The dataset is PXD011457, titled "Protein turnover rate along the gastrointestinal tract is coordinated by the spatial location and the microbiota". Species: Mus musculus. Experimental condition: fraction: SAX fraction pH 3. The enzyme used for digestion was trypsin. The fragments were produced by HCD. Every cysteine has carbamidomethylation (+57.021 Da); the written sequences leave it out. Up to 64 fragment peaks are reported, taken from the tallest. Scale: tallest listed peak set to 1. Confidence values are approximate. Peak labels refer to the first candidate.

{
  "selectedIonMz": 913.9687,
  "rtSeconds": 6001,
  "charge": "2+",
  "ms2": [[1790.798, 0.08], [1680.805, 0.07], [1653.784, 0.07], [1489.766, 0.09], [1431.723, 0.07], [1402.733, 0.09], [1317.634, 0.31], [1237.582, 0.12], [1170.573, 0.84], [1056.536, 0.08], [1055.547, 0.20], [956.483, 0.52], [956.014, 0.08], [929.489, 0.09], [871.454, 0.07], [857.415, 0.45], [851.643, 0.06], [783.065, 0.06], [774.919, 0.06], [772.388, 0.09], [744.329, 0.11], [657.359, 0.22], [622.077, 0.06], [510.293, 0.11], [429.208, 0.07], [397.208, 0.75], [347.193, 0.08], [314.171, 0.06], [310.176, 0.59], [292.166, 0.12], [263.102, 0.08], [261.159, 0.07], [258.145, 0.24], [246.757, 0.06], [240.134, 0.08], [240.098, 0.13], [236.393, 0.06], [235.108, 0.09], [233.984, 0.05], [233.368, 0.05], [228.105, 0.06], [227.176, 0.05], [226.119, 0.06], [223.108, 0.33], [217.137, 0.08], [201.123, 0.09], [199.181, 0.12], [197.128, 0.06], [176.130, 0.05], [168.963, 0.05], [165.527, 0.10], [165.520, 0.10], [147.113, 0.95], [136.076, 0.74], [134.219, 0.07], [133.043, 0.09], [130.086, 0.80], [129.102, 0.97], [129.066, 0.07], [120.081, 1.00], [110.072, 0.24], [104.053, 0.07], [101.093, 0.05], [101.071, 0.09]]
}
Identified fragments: 147.11 [y1]; 310.18 [y2]; 397.21 [y3]; 510.29 [y4]; 657.36 [y5]; 772.39 [y6]; 871.45 [y7]; 744.33 [b6]; 857.42 [b7]; 429.21 [b7^2+]; 956.48 [b8]; 1055.55 [b9]; 1170.57 [b10]; 1317.63 [b11]; 1680.81 [b14]; 129.10 [y1-H2O]; 130.09 [y1-NH3]; 292.17 [y2-H2O]; 240.10 [b2-H2O]; 201.12 [internal LS]; 235.11 [internal DF-CO]; 261.16 [internal FL]; 263.10 [internal DF]; 314.17 [internal VVD]; 101.07 [imm Q]; 120.08 [imm F]; 136.08 [imm Y]
Candidate: (+42.01)-SQSNRELVVDFLSYK, probability 99%
Mods: acetylation on the N-terminus
Molecular formula: C81H127N21O27
Monoisotopic mass: 1825.9210 Da
Explained intensity: 74%
Cleavages seen: 9 of 14
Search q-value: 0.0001
Species: Mus musculus
Order not shown by the fragments: S1-E6